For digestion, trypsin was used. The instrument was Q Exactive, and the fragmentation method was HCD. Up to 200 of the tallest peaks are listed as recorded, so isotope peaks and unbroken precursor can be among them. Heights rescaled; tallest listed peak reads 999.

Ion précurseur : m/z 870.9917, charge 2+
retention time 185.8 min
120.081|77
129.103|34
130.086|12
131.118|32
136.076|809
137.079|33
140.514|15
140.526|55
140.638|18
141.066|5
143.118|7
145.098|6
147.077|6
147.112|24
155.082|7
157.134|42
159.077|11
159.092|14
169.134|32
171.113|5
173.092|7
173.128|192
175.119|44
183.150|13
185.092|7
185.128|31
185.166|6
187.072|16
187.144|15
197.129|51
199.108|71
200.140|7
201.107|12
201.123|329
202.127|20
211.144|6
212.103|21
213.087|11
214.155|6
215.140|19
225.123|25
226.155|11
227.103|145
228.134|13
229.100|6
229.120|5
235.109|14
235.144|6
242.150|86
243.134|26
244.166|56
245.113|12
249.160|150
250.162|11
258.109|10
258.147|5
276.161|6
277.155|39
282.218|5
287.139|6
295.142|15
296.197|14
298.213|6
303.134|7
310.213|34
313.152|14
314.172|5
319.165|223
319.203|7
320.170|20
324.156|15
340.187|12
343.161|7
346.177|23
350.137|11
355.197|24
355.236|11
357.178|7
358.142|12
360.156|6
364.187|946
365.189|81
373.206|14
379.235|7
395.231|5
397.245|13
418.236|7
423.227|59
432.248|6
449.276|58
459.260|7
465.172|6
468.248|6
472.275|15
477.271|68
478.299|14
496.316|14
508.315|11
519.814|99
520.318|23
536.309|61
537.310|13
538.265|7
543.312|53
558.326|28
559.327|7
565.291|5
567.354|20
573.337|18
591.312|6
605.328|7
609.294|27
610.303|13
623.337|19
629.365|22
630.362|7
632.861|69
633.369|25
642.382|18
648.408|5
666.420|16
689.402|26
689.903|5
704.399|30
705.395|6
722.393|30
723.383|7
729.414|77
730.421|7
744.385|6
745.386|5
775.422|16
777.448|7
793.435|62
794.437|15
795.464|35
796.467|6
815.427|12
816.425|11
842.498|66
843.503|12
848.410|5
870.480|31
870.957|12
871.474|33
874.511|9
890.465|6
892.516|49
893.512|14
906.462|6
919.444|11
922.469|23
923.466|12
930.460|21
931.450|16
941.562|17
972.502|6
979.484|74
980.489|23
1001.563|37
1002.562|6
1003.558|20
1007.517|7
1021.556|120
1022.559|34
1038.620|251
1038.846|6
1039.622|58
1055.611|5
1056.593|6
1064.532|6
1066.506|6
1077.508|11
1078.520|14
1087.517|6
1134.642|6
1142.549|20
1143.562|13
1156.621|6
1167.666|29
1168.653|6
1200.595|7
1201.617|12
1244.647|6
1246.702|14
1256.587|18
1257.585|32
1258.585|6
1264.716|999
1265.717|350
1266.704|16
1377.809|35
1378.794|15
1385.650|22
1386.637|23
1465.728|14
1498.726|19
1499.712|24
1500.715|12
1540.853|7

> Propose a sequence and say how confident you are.
SLYIPEPVISVAVEPK (confidence 99%)

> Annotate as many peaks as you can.
147.112 → y1
244.166 → y2
373.206 → y3
472.275 → y4
543.312 → y5
642.382 → y6
729.414 → y7
842.498 → y8
941.562 → y9
1038.620 → y10
519.814 → y10^2
1167.666 → y11
1264.716 → y12
632.861 → y12^2
1377.809 → y13
689.402 → y13^2
1540.853 → y14
201.123 → b2
364.187 → b3
477.271 → b4
129.103 → y1-H2O
130.086 → y1-NH3
226.155 → y2-H2O
355.197 → y3-H2O
1246.702 → y12-H2O
346.177 → b3-H2O
459.260 → b4-H2O
173.128 → a2
449.276 → a4
143.118 → internal VA-CO
169.134 → internal PV-CO
171.113 → internal VA
183.150 → internal IP-CO
197.129 → internal PV
199.108 → internal PE-CO
211.144 → internal IP
227.103 → internal PE
229.120 → internal VE
249.160 → internal LY-CO
258.147 → internal SVA
277.155 → internal LY
310.213 → internal PVI
324.156 → internal PEP
340.187 → internal IPE
397.245 → internal PVIS
423.227 → internal PEPV
496.316 → internal PVISV
536.309 → internal PEPVI
567.354 → internal PVISVA
623.337 → internal PEPVIS
136.076 → Y immonium
137.079 → Y immonium isotope
202.127 → b2 isotope
250.162 → internal LY-CO isotope
365.189 → b3 isotope
520.318 → y10^2 isotope
537.310 → internal PEPVI isotope
689.903 → y13^2 isotope
730.421 → y7 isotope
843.503 → y8 isotope
1039.622 → y10 isotope
1265.717 → y12 isotope

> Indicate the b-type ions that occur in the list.
b2, b3 and b4.

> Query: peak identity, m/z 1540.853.
The ion y14 gives the peak at m/z 1540.853; it corresponds to the last 14 residues (YIPEPVISVAVEPK), charge 1+.